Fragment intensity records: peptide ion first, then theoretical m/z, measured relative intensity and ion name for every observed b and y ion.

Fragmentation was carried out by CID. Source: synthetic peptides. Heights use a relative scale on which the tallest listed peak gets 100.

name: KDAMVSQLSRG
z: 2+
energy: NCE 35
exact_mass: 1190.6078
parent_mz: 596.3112
ions:
  232.140: 3.0  # y_2
  244.129: 13.9  # b_2
  273.141: 1.9  # b_5++
  315.166: 5.7  # b_3
  316.657: 0.2  # b_6++
  319.172: 10.5  # y_3
  324.177: 0.6  # y_6++
  432.257: 13.0  # y_4
  437.229: 0.7  # b_8++
  439.232: 0.8  # y_8++
  446.207: 8.7  # b_4
  532.264: 1.8  # y_10++
  545.275: 30.6  # b_5
  558.795: 40.6  # b_10++
  560.315: 17.8  # y_5
  632.307: 4.5  # b_6
  647.347: 100.0  # y_6
  746.416: 60.5  # y_7
  760.366: 5.5  # b_7
  873.450: 9.1  # b_8
  877.456: 26.1  # y_8
  948.493: 53.0  # y_9
  960.482: 3.6  # b_9
  1063.520: 74.5  # y_10

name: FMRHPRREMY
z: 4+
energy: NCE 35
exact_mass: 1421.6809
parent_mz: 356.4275
ions:
  182.081: 5.4  # y_1
  191.430: 0.1  # b_4+++
  218.112: 0.3  # b_3++
  252.127: 0.3  # y_5+++
  279.116: 2.4  # b_2
  284.478: 1.1  # y_6+++
  286.642: 11.6  # b_4++
  313.122: 1.3  # y_2
  327.849: 3.4  # b_7+++
  330.164: 3.5  # y_7+++
  370.863: 43.3  # b_8+++
  382.198: 11.0  # y_8+++
  413.219: 0.7  # b_6++
  414.543: 33.1  # b_9+++
  426.213: 100.0  # y_6++
  435.217: 1.0  # b_3
  442.164: 0.1  # y_3
  491.269: 0.5  # b_7++
  494.743: 2.6  # y_7++
  572.276: 1.2  # b_4
  598.265: 0.1  # y_4
  638.314: 0.1  # y_9++
  825.430: 0.1  # b_6

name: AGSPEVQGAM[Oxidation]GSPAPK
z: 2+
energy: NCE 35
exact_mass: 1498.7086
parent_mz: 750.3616
ions:
  216.098: 0.1  # b_3
  244.166: 6.1  # y_2
  313.151: 0.3  # b_4
  315.203: 1.0  # y_3
  412.255: 12.5  # y_4
  416.205: 0.1  # y_9++
  442.193: 2.6  # b_5
  480.234: 0.2  # y_10++
  499.287: 3.8  # y_5
  529.769: 2.2  # y_11++
  541.262: 9.0  # b_6
  556.309: 9.0  # y_6
  594.290: 0.2  # y_12++
  642.816: 100.0  # y_13++
  669.320: 10.6  # b_7
  686.332: 15.5  # y_14++
  703.344: 8.1  # y_7
  714.843: 1.0  # y_15++
  726.342: 1.5  # b_8
  774.381: 4.5  # y_8
  797.379: 2.6  # b_9
  831.403: 35.3  # y_9
  944.414: 4.7  # b_10
  959.461: 29.2  # y_10
  1001.436: 2.0  # b_11
  1058.530: 12.5  # y_11
  1088.468: 9.2  # b_12
  1185.521: 0.5  # b_13
  1187.573: 1.7  # y_12
  1256.558: 11.4  # b_14
  1284.625: 1.6  # y_13
  1353.610: 0.1  # b_15
  1371.657: 0.2  # y_14
  1428.679: 0.1  # y_15

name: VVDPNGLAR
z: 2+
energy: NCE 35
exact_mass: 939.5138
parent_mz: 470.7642
ions:
  175.119: 0.5  # y_1
  199.144: 23.6  # b_2
  246.156: 2.3  # y_2
  265.656: 0.1  # y_5++
  314.171: 26.8  # b_3
  314.182: 26.8  # y_6++
  359.240: 0.8  # y_3
  371.696: 27.2  # y_7++
  411.224: 0.2  # b_4
  416.262: 1.1  # y_4
  421.230: 2.8  # y_8++
  525.267: 0.4  # b_5
  530.305: 0.8  # y_5
  582.288: 0.3  # b_6
  627.357: 44.2  # y_6
  695.372: 2.3  # b_7
  742.384: 100.0  # y_7
  766.409: 1.2  # b_8
  841.453: 2.7  # y_8

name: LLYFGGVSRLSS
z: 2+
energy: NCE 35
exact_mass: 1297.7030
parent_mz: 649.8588
ions:
  193.082: 4.2  # y_2
  227.175: 12.7  # b_2
  306.166: 3.8  # y_3
  353.198: 0.1  # y_7++
  381.709: 0.3  # y_8++
  390.239: 21.1  # b_3
  455.243: 1.3  # y_9++
  462.267: 16.3  # y_4
  497.279: 29.8  # b_9++
  536.775: 58.2  # y_10++
  537.307: 58.2  # b_4
  549.299: 48.1  # y_5
  553.821: 42.6  # b_10++
  593.317: 9.6  # y_11++
  594.329: 14.1  # b_5
  597.338: 100.0  # b_11++
  705.389: 32.3  # y_7
  750.419: 23.0  # b_7
  762.410: 73.2  # y_8
  837.451: 9.5  # b_8
  909.479: 62.2  # y_9
  993.552: 29.8  # b_9
  1072.542: 49.4  # y_10
  1106.636: 44.3  # b_10
  1185.626: 1.1  # y_11
  1193.668: 0.9  # b_11

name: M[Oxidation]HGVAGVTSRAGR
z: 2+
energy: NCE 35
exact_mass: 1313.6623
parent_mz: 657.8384
ions:
  232.140: 37.9  # y_2
  285.102: 45.7  # b_2
  285.129: 45.7  # b_6++
  303.178: 66.8  # y_3
  324.183: 34.3  # y_6++
  334.663: 11.2  # b_7++
  342.123: 23.9  # b_3
  385.187: 10.1  # b_8++
  402.228: 17.0  # y_8++
  428.703: 13.5  # b_9++
  441.191: 47.7  # b_4
  459.279: 27.0  # y_4
  487.281: 31.3  # y_10++
  506.753: 7.9  # b_10++
  512.229: 17.7  # b_5
  515.791: 100.0  # y_11++
  546.311: 45.9  # y_5
  569.250: 35.2  # b_6
  647.358: 44.9  # y_6
  668.318: 6.1  # b_7
  746.427: 18.6  # y_7
  769.366: 37.7  # b_8
  803.448: 52.3  # y_8
  856.398: 31.7  # b_9
  874.485: 82.7  # y_9
  973.554: 14.3  # y_10
  1012.499: 41.3  # b_10
  1030.575: 25.0  # y_11
  1083.536: 5.8  # b_11
  1140.558: 71.5  # b_12
  1167.634: 12.8  # y_12

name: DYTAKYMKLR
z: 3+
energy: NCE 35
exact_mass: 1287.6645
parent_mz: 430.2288
ions:
  144.605: 0.9  # y_2++
  175.119: 24.3  # y_1
  208.653: 2.3  # y_3++
  274.173: 8.9  # y_4++
  279.098: 28.7  # b_2
  288.203: 24.3  # y_2
  290.142: 3.5  # b_5++
  355.705: 8.1  # y_5++
  380.145: 12.7  # b_3
  416.298: 52.7  # y_3
  419.752: 100.0  # y_6++
  437.194: 2.8  # b_7++
  455.271: 70.6  # y_7++
  501.242: 11.6  # b_8++
  547.338: 10.8  # y_4
  579.277: 6.3  # b_5
  587.326: 10.2  # y_9++
  710.402: 12.3  # y_5
  742.341: 3.6  # b_6
  838.497: 2.7  # y_6
  873.381: 0.5  # b_7
  909.534: 0.1  # y_7
  1001.476: 0.1  # b_8

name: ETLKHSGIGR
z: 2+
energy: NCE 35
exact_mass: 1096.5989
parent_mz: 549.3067
ions:
  175.119: 1.9  # y_1
  231.098: 5.5  # b_2
  232.140: 5.8  # y_2
  305.171: 2.8  # b_5++
  313.672: 8.7  # y_6++
  344.182: 2.2  # b_3
  345.224: 2.4  # y_3
  377.720: 7.8  # y_7++
  402.246: 9.0  # y_4
  433.740: 4.2  # b_8++
  434.262: 13.3  # y_8++
  462.251: 1.3  # b_9++
  472.277: 4.3  # b_4
  484.785: 16.0  # y_9++
  489.278: 37.7  # y_5
  609.336: 3.2  # b_5
  626.337: 100.0  # y_6
  696.367: 3.4  # b_6
  753.389: 0.7  # b_7
  754.432: 11.4  # y_7
  866.473: 3.2  # b_8
  867.516: 2.6  # y_8
  923.495: 2.2  # b_9
  968.564: 0.3  # y_9

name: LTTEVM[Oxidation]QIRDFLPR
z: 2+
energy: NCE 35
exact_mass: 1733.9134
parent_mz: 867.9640
ions:
  272.172: 3.7  # y_2
  385.256: 4.0  # y_3
  445.229: 2.0  # b_4
  522.801: 2.6  # y_8++
  532.324: 100.0  # y_4
  544.298: 2.5  # b_5
  544.792: 2.5  # b_9++
  596.319: 4.6  # y_9++
  602.306: 0.9  # b_10++
  645.853: 16.7  # y_10++
  647.351: 12.4  # y_5
  675.840: 4.2  # b_11++
  691.333: 3.9  # b_6
  710.374: 2.1  # y_11++
  803.452: 9.7  # y_6
  811.422: 3.4  # y_13++
  819.392: 3.2  # b_7
  916.536: 1.9  # y_7
  932.476: 0.6  # b_8
  1044.595: 1.1  # y_8
  1088.577: 4.2  # b_9
  1203.604: 59.6  # b_10
  1290.699: 0.9  # y_10
  1350.672: 2.6  # b_11
  1463.756: 11.9  # b_12
  1560.809: 3.3  # b_13

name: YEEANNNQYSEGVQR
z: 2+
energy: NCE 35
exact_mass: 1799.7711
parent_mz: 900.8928
ions:
  293.113: 12.5  # b_2
  303.178: 19.8  # y_2
  402.246: 5.0  # y_3
  422.156: 8.9  # b_3
  459.267: 59.9  # y_4
  483.736: 1.3  # y_8++
  493.193: 10.6  # b_4
  588.310: 47.0  # y_5
  607.236: 4.9  # b_5
  675.342: 100.0  # y_6
  690.319: 8.2  # y_12++
  721.279: 6.3  # b_6
  754.840: 14.5  # y_13++
  819.361: 4.3  # y_14++
  835.322: 9.0  # b_7
  838.405: 67.1  # y_7
  963.380: 11.1  # b_8
  966.464: 30.0  # y_8
  1080.507: 39.1  # y_9
  1126.444: 14.7  # b_9
  1194.550: 27.3  # y_10
  1213.476: 8.9  # b_10
  1308.593: 28.1  # y_11
  1342.518: 12.4  # b_11
  1379.630: 12.9  # y_12
  1399.540: 0.6  # b_12
  1498.608: 13.7  # b_13
  1508.672: 4.6  # y_13
  1626.667: 7.1  # b_14

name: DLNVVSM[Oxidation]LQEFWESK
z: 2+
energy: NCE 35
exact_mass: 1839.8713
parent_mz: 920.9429
ions:
  343.161: 8.6  # b_3
  363.187: 12.1  # y_3
  442.230: 17.0  # b_4
  477.222: 0.8  # y_7++
  541.298: 17.8  # b_5
  549.267: 24.8  # y_4
  607.282: 1.2  # y_9++
  628.330: 4.1  # b_6
  696.335: 23.0  # y_5
  700.332: 3.2  # y_11++
  749.866: 2.0  # y_12++
  775.365: 10.7  # b_7
  806.887: 19.5  # y_13++
  825.378: 28.8  # y_6
  863.429: 3.8  # y_14++
  888.450: 67.6  # b_8
  953.436: 20.7  # y_7
  1016.508: 11.2  # b_9
  1066.520: 14.2  # y_8
  1145.551: 22.1  # b_10
  1213.556: 12.9  # y_9
  1292.619: 25.6  # b_11
  1300.588: 100.0  # y_10
  1399.656: 48.2  # y_11
  1478.698: 18.4  # b_12
  1498.725: 4.7  # y_12
  1607.741: 16.4  # b_13
  1612.768: 0.3  # y_13
  1694.773: 4.6  # b_14

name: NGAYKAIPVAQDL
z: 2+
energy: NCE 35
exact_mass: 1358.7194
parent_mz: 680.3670
ions:
  243.109: 4.5  # b_3
  247.129: 1.6  # y_2
  303.156: 1.2  # b_6++
  375.187: 2.5  # y_3
  406.172: 1.6  # b_4
  408.224: 2.1  # b_8++
  446.225: 2.6  # y_4
  493.277: 3.8  # b_10++
  534.267: 6.3  # b_5
  545.293: 3.0  # y_5
  557.306: 27.9  # b_11++
  559.316: 22.7  # y_10++
  605.304: 29.5  # b_6
  614.820: 100.0  # b_12++
  623.346: 55.6  # y_12++
  642.346: 3.4  # y_6
  718.388: 0.4  # b_7
  755.430: 2.6  # y_7
  815.441: 1.7  # b_8
  826.467: 2.0  # y_8
  914.509: 11.9  # b_9
  954.562: 4.6  # y_9
  985.547: 15.8  # b_10
  1113.605: 20.1  # b_11
  1117.625: 5.8  # y_10
  1188.662: 0.4  # y_11
  1228.632: 0.6  # b_12
  1245.684: 0.3  # y_12

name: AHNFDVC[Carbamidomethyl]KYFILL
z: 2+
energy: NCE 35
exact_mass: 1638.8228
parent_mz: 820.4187
ions:
  245.186: 1.5  # y_2
  323.146: 1.4  # b_3
  358.270: 1.2  # y_3
  470.215: 2.2  # b_4
  486.721: 0.6  # b_8++
  505.338: 1.4  # y_4
  528.302: 1.1  # y_8++
  568.253: 3.0  # b_9++
  585.242: 5.4  # b_5
  641.787: 9.8  # b_10++
  659.349: 1.6  # y_10++
  668.402: 2.3  # y_5
  684.310: 29.1  # b_6
  698.329: 81.7  # b_11++
  716.371: 2.2  # y_11++
  754.871: 100.0  # b_12++
  796.497: 3.0  # y_6
  844.341: 11.2  # b_7
  956.527: 3.3  # y_7
  972.436: 3.4  # b_8
  1055.596: 3.4  # y_8
  1135.499: 3.5  # b_9
  1170.623: 3.0  # y_9
  1282.567: 6.4  # b_10
  1317.691: 1.9  # y_10
  1395.651: 8.0  # b_11
  1431.734: 5.2  # y_11

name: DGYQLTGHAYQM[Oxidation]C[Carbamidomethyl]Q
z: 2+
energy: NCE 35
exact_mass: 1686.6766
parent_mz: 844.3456
ions:
  307.107: 18.8  # y_2
  336.119: 4.7  # b_3
  454.142: 40.4  # y_3
  464.178: 5.2  # b_4
  472.217: 0.3  # b_9++
  477.184: 0.1  # y_7++
  505.695: 0.5  # y_8++
  553.749: 0.8  # b_10++
  556.218: 0.4  # y_9++
  577.262: 11.2  # b_5
  582.201: 28.4  # y_4
  612.760: 0.8  # y_10++
  617.778: 3.1  # b_11++
  676.790: 10.3  # y_11++
  678.309: 11.5  # b_6
  691.296: 33.4  # b_12++
  735.331: 2.7  # b_7
  745.264: 13.8  # y_5
  758.321: 9.0  # y_12++
  771.311: 44.5  # b_13++
  786.832: 15.8  # y_13++
  816.302: 10.9  # y_6
  872.390: 9.5  # b_8
  943.427: 20.9  # b_9
  953.360: 5.7  # y_7
  1010.382: 34.5  # y_8
  1106.490: 100.0  # b_10
  1111.430: 35.1  # y_9
  1224.514: 16.7  # y_10
  1234.549: 81.5  # b_11
  1352.572: 1.6  # y_11
  1381.584: 54.2  # b_12
  1541.615: 9.6  # b_13